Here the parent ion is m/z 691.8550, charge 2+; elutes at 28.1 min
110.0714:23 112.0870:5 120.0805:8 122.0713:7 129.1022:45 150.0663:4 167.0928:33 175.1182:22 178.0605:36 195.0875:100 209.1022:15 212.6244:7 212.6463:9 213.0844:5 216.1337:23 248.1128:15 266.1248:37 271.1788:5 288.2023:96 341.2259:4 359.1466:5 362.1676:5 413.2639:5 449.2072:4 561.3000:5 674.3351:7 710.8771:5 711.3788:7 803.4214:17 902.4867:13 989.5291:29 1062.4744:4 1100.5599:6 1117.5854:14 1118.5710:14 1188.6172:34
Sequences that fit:
1. GHAQSVIETGDLR	secure, 99%
Chemical formula: C57H95N19O21 | Theoretical neutral mass: 1381.6950 Da | Share of listed intensity explained: 70% | Bonds covered: 8 of 12 | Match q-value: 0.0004 | Protein: Cell cycle response regulator CtrA (SAMN04488557_0803, A0A1I7MYV6) | Location: 121-133 | Stretches of unproven order: G1-H2, I7-E8, T9-D11
Ion assignments:
110.0714 23 H immonium
112.0870 5 R-17 immonium
120.0805 8 ?
122.0713 7 ?
129.1022 45 ?
150.0663 4 ?
167.0928 33 a2
175.1182 22 y1
178.0605 36 ?
195.0875 100 b2
209.1022 15 internal HA
212.6244 7 ?
212.6463 9 ?
213.0844 5 ?
216.1337 23 ?
248.1128 15 b3-18
266.1248 37 b3
271.1788 5 y2-17
288.2023 96 y2
341.2259 4 ?
359.1466 5 ?
362.1676 5 ?
413.2639 5 ?
449.2072 4 ?
561.3000 5 y5
674.3351 7 ?
710.8771 5 ?
711.3788 7 ?
803.4214 17 y7
902.4867 13 y8
989.5291 29 y9
1062.4744 4 ?
1100.5599 6 y10-17
1117.5854 14 y10
1118.5710 14 ?
1188.6172 34 y11

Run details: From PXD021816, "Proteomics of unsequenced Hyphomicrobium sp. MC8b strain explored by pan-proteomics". Sample species: Hyphomicrobium sp. MC8b. Recorded for this sample: strain: MC8b; material: cells; medium: mineral minimal medium; time: exponential phase; genome: PRJEB40967. enzyme=trypsin. Spectrometer: Q Exactive HF.